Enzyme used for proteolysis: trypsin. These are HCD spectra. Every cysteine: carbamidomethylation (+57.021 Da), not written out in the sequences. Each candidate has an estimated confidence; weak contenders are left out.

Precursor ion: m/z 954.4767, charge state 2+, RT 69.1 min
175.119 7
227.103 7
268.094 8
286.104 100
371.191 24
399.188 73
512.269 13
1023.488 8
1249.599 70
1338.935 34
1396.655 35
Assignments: 175.119: y1+ +R | 1249.599: y10+ | 1396.655: y11+ +F | 286.104: b2+ +[Formyl]-EQ | 399.188: b3+ +I | 512.269: b4+ +I | 268.094: b2-H2O+ | 371.191: a3+ | 227.103: int PE
Match: [Formyl]-EQIIFPEIDYDKVDR - low, 40%; something else - low, 60%
Precursor neutral mass: 1906.939 Da